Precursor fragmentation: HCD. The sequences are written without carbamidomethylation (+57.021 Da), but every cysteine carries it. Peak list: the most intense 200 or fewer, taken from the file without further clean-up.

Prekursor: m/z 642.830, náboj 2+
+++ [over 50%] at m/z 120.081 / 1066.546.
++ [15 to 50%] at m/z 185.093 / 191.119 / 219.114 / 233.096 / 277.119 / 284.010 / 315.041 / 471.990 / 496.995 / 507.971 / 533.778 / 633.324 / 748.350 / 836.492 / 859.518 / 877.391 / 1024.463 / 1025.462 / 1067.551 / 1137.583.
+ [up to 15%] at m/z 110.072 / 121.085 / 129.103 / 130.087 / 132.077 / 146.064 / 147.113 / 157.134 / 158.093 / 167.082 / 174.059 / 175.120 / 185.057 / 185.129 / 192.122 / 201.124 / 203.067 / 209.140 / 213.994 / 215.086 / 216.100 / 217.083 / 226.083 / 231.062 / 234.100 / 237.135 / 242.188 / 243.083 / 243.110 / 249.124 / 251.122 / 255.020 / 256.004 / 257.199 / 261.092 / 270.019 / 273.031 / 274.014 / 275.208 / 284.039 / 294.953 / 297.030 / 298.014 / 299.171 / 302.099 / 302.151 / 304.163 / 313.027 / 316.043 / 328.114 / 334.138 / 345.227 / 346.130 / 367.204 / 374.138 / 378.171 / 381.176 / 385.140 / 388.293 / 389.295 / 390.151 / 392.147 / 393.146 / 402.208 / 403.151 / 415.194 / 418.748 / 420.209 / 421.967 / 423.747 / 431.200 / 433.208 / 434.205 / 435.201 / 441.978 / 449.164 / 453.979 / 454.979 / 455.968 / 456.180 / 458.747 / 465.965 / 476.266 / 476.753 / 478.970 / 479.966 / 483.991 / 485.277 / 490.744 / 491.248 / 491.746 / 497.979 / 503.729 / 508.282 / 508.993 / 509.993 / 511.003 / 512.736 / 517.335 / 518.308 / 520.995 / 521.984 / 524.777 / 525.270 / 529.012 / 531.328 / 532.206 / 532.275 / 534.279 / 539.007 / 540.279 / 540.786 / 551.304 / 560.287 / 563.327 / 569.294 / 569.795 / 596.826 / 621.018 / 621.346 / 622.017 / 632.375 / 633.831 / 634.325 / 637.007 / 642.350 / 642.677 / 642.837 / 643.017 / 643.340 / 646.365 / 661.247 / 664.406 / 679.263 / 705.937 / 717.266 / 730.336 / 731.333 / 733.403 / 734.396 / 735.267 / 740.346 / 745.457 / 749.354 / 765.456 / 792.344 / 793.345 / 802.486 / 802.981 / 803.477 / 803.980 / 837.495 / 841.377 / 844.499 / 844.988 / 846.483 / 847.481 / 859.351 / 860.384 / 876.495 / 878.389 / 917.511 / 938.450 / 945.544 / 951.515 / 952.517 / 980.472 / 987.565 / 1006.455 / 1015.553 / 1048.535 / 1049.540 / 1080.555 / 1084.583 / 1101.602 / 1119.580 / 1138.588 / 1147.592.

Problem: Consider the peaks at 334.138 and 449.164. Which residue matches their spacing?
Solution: The difference is 115.026, which corresponds to aspartate (D), residue mass 115.027.

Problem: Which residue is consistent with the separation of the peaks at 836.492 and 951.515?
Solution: Gap: 115.023 | Match: aspartate (D) | Residue mass: 115.027

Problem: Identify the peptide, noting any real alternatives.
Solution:
1. FAN[Deamidated]DATFEIKK (almost certain, 99%)

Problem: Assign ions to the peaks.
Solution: 120.081 is immonium F, 121.085 is immonium F iso1, 129.103 is y1-18, 130.087 is y1-17, 147.113 is y1, 191.119 is a2, 192.122 is a2 iso1, 219.114 is b2, 257.199 is y2-18, 275.208 is y2, 302.099 is AN[Deamidated]D internal, 334.138 is b3, 388.293 is y3, 389.295 is y3 iso1, 418.748 is y7(2+), 449.164 is b4, 476.266 is y8(2+), 491.248 is TFEI internal, 517.335 is y4, 524.777 is y9-18(2+), 533.778 is y9(2+), 534.279 is y9(2+) iso1, 560.287 is y10-18(2+), 569.294 is y10(2+), 569.795 is y10(2+) iso1, 664.406 is y5, 765.456 is y6, 836.492 is y7, 837.495 is y7 iso1, 951.515 is y8, 952.517 is y8 iso1, 1048.535 is y9-18, 1049.540 is y9-18 iso1, 1066.546 is y9, 1067.551 is y9 iso1, 1119.580 is y10-18, 1137.583 is y10, 1138.588 is y10 iso1

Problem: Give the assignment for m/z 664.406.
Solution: m/z 664.406: y5, the last 5 residues (FEIKK), charge 1+.